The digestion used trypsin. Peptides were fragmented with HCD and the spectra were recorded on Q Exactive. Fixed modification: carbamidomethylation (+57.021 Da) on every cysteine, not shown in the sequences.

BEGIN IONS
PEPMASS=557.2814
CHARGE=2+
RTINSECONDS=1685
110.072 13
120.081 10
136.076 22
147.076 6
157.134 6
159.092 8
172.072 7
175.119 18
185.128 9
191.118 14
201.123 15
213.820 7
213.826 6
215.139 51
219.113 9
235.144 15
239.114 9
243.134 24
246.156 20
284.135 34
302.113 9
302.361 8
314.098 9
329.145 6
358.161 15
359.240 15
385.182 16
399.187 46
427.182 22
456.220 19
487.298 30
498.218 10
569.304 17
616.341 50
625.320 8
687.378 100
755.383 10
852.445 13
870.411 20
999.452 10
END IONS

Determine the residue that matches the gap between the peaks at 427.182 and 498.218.
Spacing 71.036 -> alanine (A), residue mass 71.037.

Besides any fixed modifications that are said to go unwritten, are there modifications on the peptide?
Yes, report cyclisation to pyroglutamate on the N-terminus.

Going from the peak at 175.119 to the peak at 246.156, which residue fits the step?
For a gap of 71.037, the match is alanine (A), with residue mass 71.037.

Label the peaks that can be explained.
y1 175.119
y2 246.156
y3 359.240
y4 487.298
y5 616.341
y6 687.378
b3 314.098
b4 427.182
b5 498.218
a4 399.187
int. AEQ 329.145

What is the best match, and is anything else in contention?
- (pyro)-QSDIAEQIAR (99%)

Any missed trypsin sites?
Zero missed sites.

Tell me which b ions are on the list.
b3, b4 and b5.

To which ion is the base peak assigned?
m/z 687.378 is identified as y6, representing the last 6 residues (AEQIAR), charge 1+.